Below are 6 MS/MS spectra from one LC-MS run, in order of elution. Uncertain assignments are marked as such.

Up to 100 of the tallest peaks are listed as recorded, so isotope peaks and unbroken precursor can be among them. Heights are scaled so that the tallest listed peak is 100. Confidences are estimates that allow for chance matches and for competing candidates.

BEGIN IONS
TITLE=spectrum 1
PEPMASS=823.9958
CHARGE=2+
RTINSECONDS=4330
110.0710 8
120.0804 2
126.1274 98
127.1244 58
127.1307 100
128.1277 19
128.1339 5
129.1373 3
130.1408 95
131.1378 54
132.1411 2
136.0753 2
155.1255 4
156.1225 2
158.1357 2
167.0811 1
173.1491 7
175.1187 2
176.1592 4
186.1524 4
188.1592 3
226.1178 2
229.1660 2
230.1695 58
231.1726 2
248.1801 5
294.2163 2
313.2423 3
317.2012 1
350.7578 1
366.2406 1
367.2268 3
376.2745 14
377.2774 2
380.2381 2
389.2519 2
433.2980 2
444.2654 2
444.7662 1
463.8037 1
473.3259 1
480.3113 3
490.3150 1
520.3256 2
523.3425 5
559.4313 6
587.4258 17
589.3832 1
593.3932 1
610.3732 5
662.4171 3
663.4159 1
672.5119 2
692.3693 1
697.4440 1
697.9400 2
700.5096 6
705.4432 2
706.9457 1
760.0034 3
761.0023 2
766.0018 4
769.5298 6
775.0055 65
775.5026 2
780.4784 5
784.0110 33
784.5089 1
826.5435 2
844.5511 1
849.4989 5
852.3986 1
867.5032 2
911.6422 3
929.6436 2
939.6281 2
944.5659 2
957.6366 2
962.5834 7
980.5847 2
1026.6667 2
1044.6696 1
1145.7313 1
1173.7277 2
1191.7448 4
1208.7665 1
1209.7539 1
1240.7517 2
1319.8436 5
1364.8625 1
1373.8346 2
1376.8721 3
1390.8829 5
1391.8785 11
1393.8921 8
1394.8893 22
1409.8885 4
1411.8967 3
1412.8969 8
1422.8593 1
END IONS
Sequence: [+229.1629]-K[+229.1629]LS[+79.9663]GLSFK[+229.1629]
Assignment confidence: 99%
Not ruled out: none
Elemental formula: C65[13C]12H131N13[15N]3O20P | Error: -0.4 ppm
Ions assigned: 376.2745: y1, 523.3425: y2, 610.3732: y3, 780.4784: y5, 587.4258: b1, 700.5096: b2, 867.5032: b3, 705.4432: y4-H2O, 962.5834: y7-H3PO4, 769.5298: b3-H3PO4, 849.4989: b3-H2O, 939.6281: b5-H3PO4, 1026.6667: b6-H3PO4, 1173.7277: b7-H3PO4, 559.4313: a1, 672.5119: a2, 775.0055: p-H3PO4++, 120.0804: imm. F, 230.1695: whole tag, 126.1274: reporter, 127.1244: reporter, 127.1307: reporter, 128.1277: reporter, 128.1339: reporter, 129.1373: reporter, 130.1408: reporter, 131.1378: reporter, 132.1411: reporter iso1, 231.1726: whole tag iso1, 377.2774: y1 iso1, 775.5026: p-H3PO4++ iso1

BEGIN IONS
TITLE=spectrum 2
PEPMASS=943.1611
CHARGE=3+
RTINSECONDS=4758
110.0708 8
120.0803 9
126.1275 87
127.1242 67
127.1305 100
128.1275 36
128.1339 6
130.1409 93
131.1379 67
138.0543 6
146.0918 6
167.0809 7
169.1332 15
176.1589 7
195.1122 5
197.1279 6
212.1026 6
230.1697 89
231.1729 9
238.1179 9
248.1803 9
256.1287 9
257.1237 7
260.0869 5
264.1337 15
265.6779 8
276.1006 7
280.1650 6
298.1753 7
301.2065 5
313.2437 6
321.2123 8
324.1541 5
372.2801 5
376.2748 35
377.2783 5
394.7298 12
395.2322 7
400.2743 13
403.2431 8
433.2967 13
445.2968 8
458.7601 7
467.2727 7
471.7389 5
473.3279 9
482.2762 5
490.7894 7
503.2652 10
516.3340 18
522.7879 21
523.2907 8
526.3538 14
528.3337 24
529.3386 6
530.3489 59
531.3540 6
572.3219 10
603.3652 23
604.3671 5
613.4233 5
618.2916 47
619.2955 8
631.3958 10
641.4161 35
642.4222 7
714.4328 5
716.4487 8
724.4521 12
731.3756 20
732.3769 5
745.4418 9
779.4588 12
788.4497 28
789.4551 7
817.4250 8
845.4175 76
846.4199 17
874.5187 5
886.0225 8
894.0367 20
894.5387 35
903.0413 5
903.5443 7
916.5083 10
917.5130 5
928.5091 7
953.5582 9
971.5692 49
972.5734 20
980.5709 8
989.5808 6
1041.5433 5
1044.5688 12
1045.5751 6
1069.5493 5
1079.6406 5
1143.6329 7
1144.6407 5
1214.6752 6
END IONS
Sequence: [+229.1629]-AVQLM[+15.9949]QQVASNGATLPSALSAS[+79.9663]K[+229.1629] with an M+1 precursor
Assignment confidence: 70%
Not ruled out: [+229.1629]-AVQLM[+15.9949]QQVASN[+0.9840]GATLPSALS[+79.9663]ASK[+229.1629] - 20%
Ions assigned (top candidate): 376.2748: y1, 1069.5493: y8, 301.2065: b1, 400.2743: b2, 528.3337: b3, 641.4161: b4, 788.4497: b5, 916.5083: b6, 1044.5688: b7, 1143.6329: b8, 1214.6752: b9, 445.2968: y2-H3PO4, 516.3340: y3-H3PO4, 603.3652: y4-H3PO4, 716.4487: y5-H3PO4, 874.5187: y7-H3PO4, 971.5692: y8-H3PO4, 724.4521: b5-CH4SO, 980.5709: b7-CH4SO, 1079.6406: b8-CH4SO, 372.2801: a2, 613.4233: a4, 238.1179: internal-PSA-H2O, 256.1287: internal-PSA, 280.1650: internal-LPS-H2O, 298.1753: internal-LPS, 230.1697: whole tag, 126.1275: reporter, 127.1242: reporter, 127.1305: reporter, 128.1275: reporter, 128.1339: reporter, 130.1409: reporter, 131.1379: reporter, 231.1729: whole tag iso1, 377.2783: y1 iso1, 529.3386: b3 iso1, 604.3671: y4-H3PO4 iso1, 642.4222: b4 iso1, 789.4551: b5 iso1, 917.5130: b6 iso1, 972.5734: y8-H3PO4 iso1, 1045.5751: b7 iso1, 1144.6407: b8 iso1

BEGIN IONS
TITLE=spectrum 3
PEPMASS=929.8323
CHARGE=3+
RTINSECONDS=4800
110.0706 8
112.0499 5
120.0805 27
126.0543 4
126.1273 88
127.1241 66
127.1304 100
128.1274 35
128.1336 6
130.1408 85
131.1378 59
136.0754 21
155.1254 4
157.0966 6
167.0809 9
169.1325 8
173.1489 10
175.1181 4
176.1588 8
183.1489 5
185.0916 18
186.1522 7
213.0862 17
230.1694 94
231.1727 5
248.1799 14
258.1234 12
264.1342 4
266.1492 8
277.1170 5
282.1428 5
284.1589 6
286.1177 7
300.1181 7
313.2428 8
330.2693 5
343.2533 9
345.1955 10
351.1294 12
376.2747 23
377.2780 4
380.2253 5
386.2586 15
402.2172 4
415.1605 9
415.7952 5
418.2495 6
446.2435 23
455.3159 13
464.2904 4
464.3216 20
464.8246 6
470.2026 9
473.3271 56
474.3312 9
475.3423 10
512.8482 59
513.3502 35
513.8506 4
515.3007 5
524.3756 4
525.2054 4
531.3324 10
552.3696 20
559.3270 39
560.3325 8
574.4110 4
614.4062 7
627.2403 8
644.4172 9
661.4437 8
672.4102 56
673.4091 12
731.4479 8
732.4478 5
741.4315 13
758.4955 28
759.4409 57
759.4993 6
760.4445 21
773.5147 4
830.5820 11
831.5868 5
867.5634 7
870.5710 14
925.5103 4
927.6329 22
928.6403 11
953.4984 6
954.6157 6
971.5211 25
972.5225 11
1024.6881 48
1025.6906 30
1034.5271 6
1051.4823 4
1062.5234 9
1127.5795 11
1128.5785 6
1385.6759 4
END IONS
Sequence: [+229.1629]-DTLLSPDS[+79.9663]SFEYVPPK[+229.1629]PK[+229.1629]
Assignment confidence: 45%
Not ruled out: [+229.1629]-DTLLSPDSS[+79.9663]FEYVPPK[+229.1629]PK[+229.1629] - 35%; [+229.1629]-DTLLSPDSSFEY[+79.9663]VPPK[+229.1629]PK[+229.1629] - 15%
Ions assigned (top candidate): 376.2747: y1, 473.3271: y2, 830.5820: y3, 415.7952: y3++, 927.6329: y4, 464.3216: y4++, 1024.6881: y5, 512.8482: y5++, 345.1955: b1, 446.2435: b2, 559.3270: b3, 672.4102: b4, 759.4409: b5, 971.5211: b7, 455.3159: y2-H2O, 741.4315: b5-H2O, 1127.5795: b9-H3PO4, 418.2495: a2, 531.3324: a3, 644.4172: a4, 731.4479: a5, 157.0966: internal-SP-CO, 167.0809: internal-SP-H2O, 185.0916: internal-SP, 213.0862: internal-PD, 277.1170: internal-FE, 300.1181: internal-SPD, 552.3696: internal-PPK[+229.1629], 120.0805: imm. F, 136.0754: imm. Y, 230.1694: whole tag, 126.1273: reporter, 127.1241: reporter, 127.1304: reporter, 128.1274: reporter, 128.1336: reporter, 130.1408: reporter, 131.1378: reporter, 231.1727: whole tag iso1, 377.2780: y1 iso1, 464.8246: y4++ iso1, 474.3312: y2 iso1, 513.3502: y5++ iso1, 513.8506: y5++ iso2, 560.3325: b3 iso1, 673.4091: b4 iso1, 732.4478: a5 iso1, 760.4445: b5 iso1, 831.5868: y3 iso1, 928.6403: y4 iso1, 972.5225: b7 iso1, 1025.6906: y5 iso1, 1128.5785: b9-H3PO4 iso1

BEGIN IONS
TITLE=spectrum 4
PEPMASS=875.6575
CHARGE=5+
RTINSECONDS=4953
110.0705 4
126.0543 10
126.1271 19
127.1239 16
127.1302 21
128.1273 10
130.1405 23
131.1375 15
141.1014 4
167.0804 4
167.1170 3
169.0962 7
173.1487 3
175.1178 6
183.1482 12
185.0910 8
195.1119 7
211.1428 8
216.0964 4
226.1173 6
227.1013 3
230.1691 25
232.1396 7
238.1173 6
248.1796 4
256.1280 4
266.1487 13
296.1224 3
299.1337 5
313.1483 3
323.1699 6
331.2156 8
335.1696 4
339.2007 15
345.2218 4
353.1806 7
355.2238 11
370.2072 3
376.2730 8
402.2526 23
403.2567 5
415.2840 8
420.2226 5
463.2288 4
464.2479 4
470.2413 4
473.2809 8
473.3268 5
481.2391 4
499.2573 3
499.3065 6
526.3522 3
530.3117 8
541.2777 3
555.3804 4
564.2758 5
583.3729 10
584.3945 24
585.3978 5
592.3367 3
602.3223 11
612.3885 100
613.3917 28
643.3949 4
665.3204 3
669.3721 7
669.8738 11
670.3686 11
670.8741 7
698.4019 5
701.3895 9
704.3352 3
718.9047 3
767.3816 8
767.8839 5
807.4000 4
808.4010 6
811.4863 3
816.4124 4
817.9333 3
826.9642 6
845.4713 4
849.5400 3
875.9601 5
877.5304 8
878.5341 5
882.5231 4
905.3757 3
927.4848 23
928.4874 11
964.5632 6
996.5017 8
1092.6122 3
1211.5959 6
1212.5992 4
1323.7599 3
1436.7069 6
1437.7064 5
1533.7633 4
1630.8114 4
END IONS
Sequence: [+229.1629]-TAPLPPASQTTPLQMALNGK[+229.1629]PAPPPQSQS[+79.9663]PEVEQLGR with an M+2 precursor
Assignment confidence: 90%
Not ruled out: [+229.1629]-TAPLPPASQTTPLQMALN[+0.9840]GK[+229.1629]PAPPPQS[+79.9663]QSPEVEQLGR with an M+1 precursor - 5%
Elemental formula: C183[13C]8H314N49[15N]2O61PS
Ions assigned (top candidate): 175.1178: y1, 232.1396: y2, 345.2218: y3, 473.2809: y4, 602.3223: y5, 701.3895: y6, 927.4848: y8, 464.2479: y8++, 331.2156: b1, 402.2526: b2, 499.3065: b3, 612.3885: b4, 877.5304: b7, 964.5632: b8, 1092.6122: b9, 996.5017: y9-H3PO4, 1211.5959: y11-H3PO4, 1436.7069: y13-H3PO4, 1533.7633: y14-H3PO4, 767.3816: y14-H3PO4++, 1630.8114: y15-H3PO4, 584.3945: a4, 849.5400: a7, 238.1173: internal-PAS-H2O, 256.1280: internal-PAS, 266.1487: internal-PPA, 313.1483: internal-PQS, 323.1699: internal-PPQ, 339.2007: internal-PLQ, 353.1806: internal-PPAS, 420.2226: internal-PPPQ, 470.2413: internal-PLQM, 481.2391: internal-PPASQ, 526.3522: internal-K[+229.1629]PA, 541.2777: internal-PLQMA, 583.3729: internal-GK[+229.1629]PA, 230.1691: whole tag, 126.1271: reporter, 127.1239: reporter, 127.1302: reporter, 128.1273: reporter, 130.1405: reporter, 131.1375: reporter, 403.2567: b2 iso1, 585.3978: a4 iso1, 613.3917: b4 iso1, 767.8839: y14-H3PO4++ iso1, 878.5341: b7 iso1, 928.4874: y8 iso1, 1212.5992: y11-H3PO4 iso1, 1437.7064: y13-H3PO4 iso1

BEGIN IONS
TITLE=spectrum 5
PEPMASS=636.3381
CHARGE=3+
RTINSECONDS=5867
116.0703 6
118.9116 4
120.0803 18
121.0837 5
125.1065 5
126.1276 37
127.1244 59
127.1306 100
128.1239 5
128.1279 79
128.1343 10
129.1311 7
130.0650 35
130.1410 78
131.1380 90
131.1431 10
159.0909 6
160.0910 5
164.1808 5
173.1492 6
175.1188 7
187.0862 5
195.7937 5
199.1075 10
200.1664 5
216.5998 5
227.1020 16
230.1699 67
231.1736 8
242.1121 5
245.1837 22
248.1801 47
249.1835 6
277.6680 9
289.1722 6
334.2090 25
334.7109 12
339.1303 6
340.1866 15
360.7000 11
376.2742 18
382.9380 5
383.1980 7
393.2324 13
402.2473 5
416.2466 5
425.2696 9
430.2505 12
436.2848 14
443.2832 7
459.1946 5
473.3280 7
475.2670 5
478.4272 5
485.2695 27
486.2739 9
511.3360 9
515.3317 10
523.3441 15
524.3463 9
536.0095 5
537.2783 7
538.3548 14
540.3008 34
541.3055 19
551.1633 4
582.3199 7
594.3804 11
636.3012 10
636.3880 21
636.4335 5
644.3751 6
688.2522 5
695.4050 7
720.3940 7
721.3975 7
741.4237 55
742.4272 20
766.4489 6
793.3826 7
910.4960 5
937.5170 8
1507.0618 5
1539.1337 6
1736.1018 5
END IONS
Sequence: [+229.1629]-WS[+79.9663]PIASTLPELVQR with an M+1 precursor
Assignment confidence: 99%
Not ruled out: none
Elemental formula: C81[13C]4H138N20[15N]O26P
Ions assigned: 175.1188: y1, 402.2473: y3, 515.3317: y4, 644.3751: y5, 741.4237: y6, 416.2466: b1, 793.3826: b4, 485.2695: b2-H3PO4, 582.3199: b3-H3PO4, 695.4050: b4-H3PO4, 766.4489: b5-H3PO4, 340.1866: internal-LPE, 159.0909: imm. W, 230.1699: whole tag, 126.1276: reporter, 127.1244: reporter, 127.1306: reporter, 128.1239: reporter, 128.1279: reporter, 128.1343: reporter, 129.1311: reporter, 130.1410: reporter, 131.1380: reporter, 131.1431: reporter, 231.1736: whole tag iso1, 486.2739: b2-H3PO4 iso1, 742.4272: y6 iso1

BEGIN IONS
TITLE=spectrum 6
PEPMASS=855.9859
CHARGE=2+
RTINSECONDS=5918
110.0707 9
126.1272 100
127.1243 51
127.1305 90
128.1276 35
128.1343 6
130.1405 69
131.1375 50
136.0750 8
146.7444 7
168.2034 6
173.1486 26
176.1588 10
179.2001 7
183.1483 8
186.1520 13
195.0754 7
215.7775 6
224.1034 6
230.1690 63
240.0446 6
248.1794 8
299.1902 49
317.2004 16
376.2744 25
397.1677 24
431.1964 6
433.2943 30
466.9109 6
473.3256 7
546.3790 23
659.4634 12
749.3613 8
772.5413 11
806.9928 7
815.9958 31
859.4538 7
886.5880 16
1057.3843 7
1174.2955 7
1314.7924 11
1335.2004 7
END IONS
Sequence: [+229.1629]-S[+79.9663]PTMVNLLLGK[+229.1629]
Assignment confidence: 99%
Not ruled out: none
Elemental formula: C68[13C]8H134N15[15N]2O22PS | Error: +0.9 ppm
Ions assigned: 376.2744: y1, 433.2943: y2, 546.3790: y3, 659.4634: y4, 772.5413: y5, 886.5880: y6, 1314.7924: y10, 397.1677: b1, 806.9928: p-H3PO4++, 230.1690: whole tag, 126.1272: reporter, 127.1243: reporter, 127.1305: reporter, 128.1276: reporter, 128.1343: reporter, 130.1405: reporter, 131.1375: reporter

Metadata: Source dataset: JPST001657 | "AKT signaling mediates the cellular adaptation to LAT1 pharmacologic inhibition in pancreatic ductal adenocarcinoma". Sample: Homo sapiens. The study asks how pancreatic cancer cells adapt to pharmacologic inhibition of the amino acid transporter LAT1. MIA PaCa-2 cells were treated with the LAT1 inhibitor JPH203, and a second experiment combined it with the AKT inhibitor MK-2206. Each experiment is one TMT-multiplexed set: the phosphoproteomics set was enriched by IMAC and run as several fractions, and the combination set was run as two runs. Cell lysates digested, labelled with tandem mass tags, phosphopeptides enriched by immobilized metal affinity chromatography (stepwise elution fractions); LC-MS/MS on a Q Exactive with MS2-based TMT quantitation. Protease: trypsin. MS instrument: Q Exactive.